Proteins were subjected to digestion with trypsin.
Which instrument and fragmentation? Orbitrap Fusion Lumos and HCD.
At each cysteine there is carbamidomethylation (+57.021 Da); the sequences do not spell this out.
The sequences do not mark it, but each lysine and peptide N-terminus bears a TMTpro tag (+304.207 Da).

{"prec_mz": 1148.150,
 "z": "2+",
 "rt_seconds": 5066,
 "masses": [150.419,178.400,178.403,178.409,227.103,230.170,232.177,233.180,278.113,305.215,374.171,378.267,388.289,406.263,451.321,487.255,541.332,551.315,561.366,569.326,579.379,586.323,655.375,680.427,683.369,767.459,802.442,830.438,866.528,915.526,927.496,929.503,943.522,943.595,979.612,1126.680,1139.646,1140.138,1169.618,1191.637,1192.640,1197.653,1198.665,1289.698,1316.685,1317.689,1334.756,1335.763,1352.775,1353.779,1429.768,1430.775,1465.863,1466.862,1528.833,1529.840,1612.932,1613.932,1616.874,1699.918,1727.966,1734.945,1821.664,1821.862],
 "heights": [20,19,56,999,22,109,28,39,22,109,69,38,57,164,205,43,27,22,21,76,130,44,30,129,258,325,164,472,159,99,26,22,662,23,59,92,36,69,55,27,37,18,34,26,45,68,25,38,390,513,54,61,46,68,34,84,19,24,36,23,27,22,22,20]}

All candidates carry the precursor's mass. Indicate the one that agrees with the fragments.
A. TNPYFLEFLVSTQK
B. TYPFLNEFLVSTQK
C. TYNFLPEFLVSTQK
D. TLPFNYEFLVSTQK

TYNFLPEFLVSTQK, labeled C. A count of matched b and y ions gives 13 for A, 13 for B, 19 for C and 12 for D.

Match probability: 0.99
Annotated peaks: 451.321 y1, 579.379 y2, 680.427 y3, 767.459 y4, 866.528 y5, 979.612 y6, 1126.680 y7, 1352.775 y9, 1465.863 y10, 1612.932 y11, 406.263 b1, 569.326 b2, 683.369 b3, 830.438 b4, 943.522 b5, 1169.618 b7, 1316.685 b8, 1429.768 b9, 1528.833 b10, 561.366 y2-18, 1334.756 y9-18, 551.315 b2-18, 378.267 a1, 541.332 a2, 655.375 a3, 802.442 a4, 915.526 a5, 1139.646 precursor-17^2, 227.103 int(PE), 278.113 int(YN), 374.171 int(PEF), 487.255 int(FLPE), 586.323 int(PEFLV), 305.215 cleaved tag, 1140.138 precursor-17^2 iso1, 1317.689 b8 iso1, 1335.763 y9-18 iso1, 1353.779 y9 iso1, 1430.775 b9 iso1, 1466.862 y10 iso1, 1613.932 y11 iso1